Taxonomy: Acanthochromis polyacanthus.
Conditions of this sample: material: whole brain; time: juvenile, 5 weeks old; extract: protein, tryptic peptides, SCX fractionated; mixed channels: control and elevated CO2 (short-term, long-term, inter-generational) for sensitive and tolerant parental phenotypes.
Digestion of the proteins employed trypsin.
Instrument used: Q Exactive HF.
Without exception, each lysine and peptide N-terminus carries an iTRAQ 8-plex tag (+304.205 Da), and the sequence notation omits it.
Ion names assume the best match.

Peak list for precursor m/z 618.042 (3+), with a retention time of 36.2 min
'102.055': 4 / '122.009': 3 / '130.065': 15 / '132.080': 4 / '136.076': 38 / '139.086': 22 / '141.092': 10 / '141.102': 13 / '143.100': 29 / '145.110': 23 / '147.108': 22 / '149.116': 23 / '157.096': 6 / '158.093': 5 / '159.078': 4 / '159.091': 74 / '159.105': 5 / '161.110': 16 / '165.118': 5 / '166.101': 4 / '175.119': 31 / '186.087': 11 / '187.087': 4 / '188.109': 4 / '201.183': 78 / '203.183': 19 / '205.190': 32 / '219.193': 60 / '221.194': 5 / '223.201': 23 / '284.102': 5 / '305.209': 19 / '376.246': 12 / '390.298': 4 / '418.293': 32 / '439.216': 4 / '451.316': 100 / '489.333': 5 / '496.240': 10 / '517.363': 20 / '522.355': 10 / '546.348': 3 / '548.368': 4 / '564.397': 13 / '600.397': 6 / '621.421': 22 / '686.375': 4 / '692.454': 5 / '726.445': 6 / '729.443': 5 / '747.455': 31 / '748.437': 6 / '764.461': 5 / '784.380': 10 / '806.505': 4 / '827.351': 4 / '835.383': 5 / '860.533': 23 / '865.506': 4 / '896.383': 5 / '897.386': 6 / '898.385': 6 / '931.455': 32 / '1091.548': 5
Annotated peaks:
451.32	y_1 +K
564.40	y_2 +I
621.42	y_3 +G
692.45	y_4 +A
806.51	y_5 +N
418.29	b_1 +L
517.36	b_2 +V
747.46	b_4 +TE
860.53	b_5 +L
600.40	b_3-18
729.44	b_4-18
390.30	a_1
102.06	immonium E
159.09	immonium W
305.21	whole tag
Peptide call: LVTELWNAGIK - confident
Formula: C72[13C]14H142N20[15N]2O22
Calculated monoisotopic mass: 1851.1079 Da
Intensity explained: 35%
Backbone bonds with an ion: 9 of 10
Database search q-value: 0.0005
Measured neutral mass: 1851.104 Da
Order taken from the database: T3-E4